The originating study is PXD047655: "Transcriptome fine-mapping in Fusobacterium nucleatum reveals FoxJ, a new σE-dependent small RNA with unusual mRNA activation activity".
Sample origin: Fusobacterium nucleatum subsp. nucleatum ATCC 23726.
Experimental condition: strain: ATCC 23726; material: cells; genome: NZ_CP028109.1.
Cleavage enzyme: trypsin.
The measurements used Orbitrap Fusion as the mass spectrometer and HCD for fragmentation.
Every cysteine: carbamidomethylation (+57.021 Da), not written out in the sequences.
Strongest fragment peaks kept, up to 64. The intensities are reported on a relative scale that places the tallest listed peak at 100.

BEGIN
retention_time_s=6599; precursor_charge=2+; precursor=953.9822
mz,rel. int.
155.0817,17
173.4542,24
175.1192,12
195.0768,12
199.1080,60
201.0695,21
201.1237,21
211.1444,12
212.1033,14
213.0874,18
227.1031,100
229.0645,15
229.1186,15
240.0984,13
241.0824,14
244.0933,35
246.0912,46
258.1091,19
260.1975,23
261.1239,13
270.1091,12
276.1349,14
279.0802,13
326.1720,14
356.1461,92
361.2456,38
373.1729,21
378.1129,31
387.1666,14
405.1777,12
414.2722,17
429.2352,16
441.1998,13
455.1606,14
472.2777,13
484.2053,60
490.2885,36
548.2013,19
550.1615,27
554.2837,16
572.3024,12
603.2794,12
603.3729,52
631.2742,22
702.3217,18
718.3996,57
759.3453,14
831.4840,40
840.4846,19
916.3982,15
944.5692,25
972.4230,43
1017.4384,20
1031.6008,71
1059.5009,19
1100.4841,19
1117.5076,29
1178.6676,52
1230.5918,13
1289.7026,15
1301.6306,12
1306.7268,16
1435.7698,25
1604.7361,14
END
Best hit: MNPEEQFSLIDIETIK
Reliability: very high, 99%
Mods: none | Formula: C84H135N19O29S | Precursor mass error: +5.5 ppm | Matched intensity: 46% | Bonds covered: 12 of 15 | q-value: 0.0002 | From protein: Heptosyltransferase (HMPREF0397_0069, D5RA34) | Neutral mass: 1905.950 Da
What each peak is: [(356.1461, "int(PEE)"), (1031.6008, "y9"), (484.2053, "int(PEEQ)"), (718.3996, "y6"), (603.3729, "y5"), (1178.6676, "y10"), (246.0912, "b2"), (831.4840, "y7"), (361.2456, "y3"), (490.2885, "y4"), (1435.7698, "y12"), (944.5692, "y8"), (260.1975, "y2"), (631.2742, "int(PEEQF)"), (1306.7268, "y11"), (429.2352, "int(SLID)"), (229.0645, "b2-NH3"), (1289.7026, "y11-NH3"), (387.1666, "int(EQF-H2O)"), (455.1606, "b4-NH3"), (472.2777, "y4-H2O"), (405.1777, "int(EQF)")]